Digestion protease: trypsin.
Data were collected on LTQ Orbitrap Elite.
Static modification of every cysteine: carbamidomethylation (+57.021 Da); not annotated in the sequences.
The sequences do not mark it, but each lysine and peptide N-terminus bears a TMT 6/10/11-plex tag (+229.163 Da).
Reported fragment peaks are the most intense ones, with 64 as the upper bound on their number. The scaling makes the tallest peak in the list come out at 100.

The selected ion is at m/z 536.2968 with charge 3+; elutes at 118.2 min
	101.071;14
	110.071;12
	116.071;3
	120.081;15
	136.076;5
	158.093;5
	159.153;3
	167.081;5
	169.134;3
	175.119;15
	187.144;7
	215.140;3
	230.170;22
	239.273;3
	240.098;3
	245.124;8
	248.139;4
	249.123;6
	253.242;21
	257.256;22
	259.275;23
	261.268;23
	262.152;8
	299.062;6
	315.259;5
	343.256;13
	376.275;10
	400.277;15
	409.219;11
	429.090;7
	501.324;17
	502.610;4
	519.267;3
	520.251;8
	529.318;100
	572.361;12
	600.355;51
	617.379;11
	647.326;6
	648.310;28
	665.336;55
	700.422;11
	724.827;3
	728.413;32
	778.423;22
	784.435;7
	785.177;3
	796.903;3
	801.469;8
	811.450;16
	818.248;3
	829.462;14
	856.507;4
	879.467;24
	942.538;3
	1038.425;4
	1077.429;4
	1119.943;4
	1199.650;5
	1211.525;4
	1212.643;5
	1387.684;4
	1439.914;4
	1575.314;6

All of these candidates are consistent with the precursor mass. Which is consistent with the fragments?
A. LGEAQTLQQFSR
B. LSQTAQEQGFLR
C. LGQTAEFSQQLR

Best fit: A
Totals of matched b and y ions: 13 for A, 2 for B and 6 for C.

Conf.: 0.99
Peak annotations: 101.071: imm Q | 120.081: imm F | 158.093: y_1-NH3+ | 175.119: y_1+ | 187.144: internal TL-CO | 215.140: internal TL | 230.170: whole tag | 245.124: y_2-NH3+ | 262.152: y_2+ | 315.259: a_1+ | 343.256: b_1+ | 400.277: b_2+ | 409.219: y_3+ | 501.324: a_3+ | 519.267: y_4-H2O+ | 520.251: y_4-NH3+ | 529.318: b_3+ | 572.361: a_4+ | 600.355: b_4+ | 647.326: y_5-H2O+ | 648.310: y_5-NH3+ | 665.336: y_5+ | 700.422: a_5+ | 728.413: b_5+ | 778.423: y_6+ | 801.469: a_6+ | 811.450: b_6-H2O+ | 829.462: b_6+ | 879.467: y_7+ | 942.538: b_7+